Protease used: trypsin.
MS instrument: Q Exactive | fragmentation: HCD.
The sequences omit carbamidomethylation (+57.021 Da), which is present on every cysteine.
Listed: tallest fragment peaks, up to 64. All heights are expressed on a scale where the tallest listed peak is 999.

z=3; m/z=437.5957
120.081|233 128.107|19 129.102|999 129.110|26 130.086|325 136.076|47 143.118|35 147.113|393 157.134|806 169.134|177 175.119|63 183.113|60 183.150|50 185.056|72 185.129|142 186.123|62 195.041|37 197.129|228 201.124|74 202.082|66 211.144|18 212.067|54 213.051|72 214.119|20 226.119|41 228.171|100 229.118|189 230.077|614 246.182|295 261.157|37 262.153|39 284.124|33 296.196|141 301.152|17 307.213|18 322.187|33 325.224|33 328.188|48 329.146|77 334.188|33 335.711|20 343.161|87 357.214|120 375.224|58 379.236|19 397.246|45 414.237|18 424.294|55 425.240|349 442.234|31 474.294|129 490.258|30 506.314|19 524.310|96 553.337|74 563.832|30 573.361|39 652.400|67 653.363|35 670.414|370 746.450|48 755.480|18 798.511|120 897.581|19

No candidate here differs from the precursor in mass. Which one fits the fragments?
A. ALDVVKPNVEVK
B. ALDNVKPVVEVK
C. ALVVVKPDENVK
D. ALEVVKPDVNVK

Candidate B.

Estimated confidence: firm
Identified fragments: 147.113 = y1 +K, 246.182 = y2 +V, 375.224 = y3 +E, 474.294 = y4 +V, 573.361 = y5 +V, 670.414 = y6 +P, 335.711 = y6++, 798.511 = y7 +K, 897.581 = y8 +V, 506.314 = y9++ +N, 563.832 = y10++ +D, 185.129 = b2 +AL, 129.102 = y1-H2O, 130.086 = y1-NH3, 228.171 = y2-H2O, 357.214 = y3-H2O, 652.400 = y6-H2O, 157.134 = a2, 296.196 = internal PVV, 325.224 = internal VKP, 328.188 = internal VVE, 329.146 = internal DNV, 343.161 = internal LDN, 424.294 = internal VKPV, 425.240 = internal PVVE, 524.310 = internal PVVEV